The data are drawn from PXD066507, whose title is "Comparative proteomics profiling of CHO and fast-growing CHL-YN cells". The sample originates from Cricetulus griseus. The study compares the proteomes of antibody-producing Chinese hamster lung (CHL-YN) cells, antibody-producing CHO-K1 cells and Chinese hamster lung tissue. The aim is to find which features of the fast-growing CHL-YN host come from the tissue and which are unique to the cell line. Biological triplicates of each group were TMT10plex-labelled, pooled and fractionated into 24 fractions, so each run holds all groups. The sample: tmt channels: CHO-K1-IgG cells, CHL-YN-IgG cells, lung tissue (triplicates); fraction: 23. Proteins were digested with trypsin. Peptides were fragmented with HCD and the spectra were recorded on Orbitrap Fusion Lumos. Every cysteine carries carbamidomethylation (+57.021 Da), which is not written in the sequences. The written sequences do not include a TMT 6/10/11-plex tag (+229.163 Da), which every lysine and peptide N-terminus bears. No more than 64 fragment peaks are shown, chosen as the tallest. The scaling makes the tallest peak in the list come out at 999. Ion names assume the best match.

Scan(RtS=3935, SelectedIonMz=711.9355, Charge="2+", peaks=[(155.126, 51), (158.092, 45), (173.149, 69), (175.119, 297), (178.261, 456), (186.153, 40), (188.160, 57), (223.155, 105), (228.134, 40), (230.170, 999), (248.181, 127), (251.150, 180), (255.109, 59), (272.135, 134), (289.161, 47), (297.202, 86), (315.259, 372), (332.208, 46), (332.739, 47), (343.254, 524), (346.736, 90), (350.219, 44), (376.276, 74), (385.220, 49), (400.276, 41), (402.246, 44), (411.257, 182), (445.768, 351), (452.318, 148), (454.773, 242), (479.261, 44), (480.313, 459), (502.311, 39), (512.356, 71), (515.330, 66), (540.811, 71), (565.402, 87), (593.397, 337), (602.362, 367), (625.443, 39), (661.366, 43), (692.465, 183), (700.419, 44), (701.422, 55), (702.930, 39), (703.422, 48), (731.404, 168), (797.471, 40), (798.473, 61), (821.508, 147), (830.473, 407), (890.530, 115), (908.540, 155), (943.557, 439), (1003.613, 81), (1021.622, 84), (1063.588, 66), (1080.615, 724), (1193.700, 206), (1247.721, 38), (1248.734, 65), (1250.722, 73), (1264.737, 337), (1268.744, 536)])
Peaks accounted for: 175.119: y1 +R; 289.161: y2 +N; 402.246: y3 +L; 515.330: y4 +L; 602.362: y5 +S; 731.404: y6 +E; 830.473: y7 +V; 943.557: y8 +L; 1080.615: y9 +H; 540.811: y9^2; 343.254: b1 +L; 480.313: b2 +H; 593.397: b3 +L; 692.465: b4 +V; 821.508: b5 +E; 411.257: b5^2; 908.540: b6 +S; 454.773: b6^2; 1021.622: b7 +L; 158.092: y1-NH3; 272.135: y2-NH3; 385.220: y3-NH3; 1063.588: y9-NH3; 890.530: b6-H2O; 445.768: b6-H2O^2; 1003.613: b7-H2O; 502.311: b7-H2O^2; 315.259: a1; 452.318: a2; 565.402: a3; 702.930: precursor-H2O^2; 703.422: precursor-NH3^2; 223.155: internal HL-CO; 228.134: internal LN; 251.150: internal HL; 350.219: internal HLV; 479.261: internal HLVE; 230.170: cleaved tag
Proposed sequence: LHLVESLLNR
Confidence in the match: firm
PTMs: only the fixed ones | Elemental formula: C61[13C]4H112N17[15N]O17 | Monoisotopic mass: 1421.8557 Da | Precursor error: +0.5 ppm | Matched intensity: 74% | Bonds covered: 9 of 9 | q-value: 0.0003 | Source protein: Proteasome adapter and scaffold protein ECM29 (Ecpas, A0A9J7JAL6) | Species: Cricetulus griseus | Residues the ladder does not order: none